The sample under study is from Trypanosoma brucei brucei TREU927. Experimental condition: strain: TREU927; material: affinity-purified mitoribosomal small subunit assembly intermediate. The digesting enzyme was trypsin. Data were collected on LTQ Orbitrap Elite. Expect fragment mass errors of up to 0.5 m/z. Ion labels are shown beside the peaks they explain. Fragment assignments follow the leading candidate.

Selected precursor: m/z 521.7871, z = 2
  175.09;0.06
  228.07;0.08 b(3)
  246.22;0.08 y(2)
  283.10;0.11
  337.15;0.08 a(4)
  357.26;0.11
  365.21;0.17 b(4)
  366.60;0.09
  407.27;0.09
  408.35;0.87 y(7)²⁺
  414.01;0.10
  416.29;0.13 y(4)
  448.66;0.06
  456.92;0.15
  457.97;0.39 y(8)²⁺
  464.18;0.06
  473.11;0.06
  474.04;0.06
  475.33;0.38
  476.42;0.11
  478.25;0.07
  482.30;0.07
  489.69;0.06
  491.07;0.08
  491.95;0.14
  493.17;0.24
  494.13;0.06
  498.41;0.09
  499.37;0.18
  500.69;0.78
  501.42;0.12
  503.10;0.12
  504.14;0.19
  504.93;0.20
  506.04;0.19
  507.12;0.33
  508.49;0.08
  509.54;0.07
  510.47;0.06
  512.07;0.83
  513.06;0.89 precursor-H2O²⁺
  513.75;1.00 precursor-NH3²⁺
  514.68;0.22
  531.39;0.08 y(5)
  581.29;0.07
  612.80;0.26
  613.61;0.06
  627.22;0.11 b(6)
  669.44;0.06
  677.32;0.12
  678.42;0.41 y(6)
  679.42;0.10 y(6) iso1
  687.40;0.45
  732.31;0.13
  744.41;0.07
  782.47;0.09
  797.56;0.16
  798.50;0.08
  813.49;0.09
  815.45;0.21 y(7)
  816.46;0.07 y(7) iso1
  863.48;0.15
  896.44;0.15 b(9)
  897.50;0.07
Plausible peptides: {"GAVHFDAVVK": 0.99}
PTMs: none | Calculated monoisotopic mass: 1041.5607 Da | Precursor mass error: -1.0 ppm | Intensity explained: 39% | Measured neutral mass: 1041.560 Da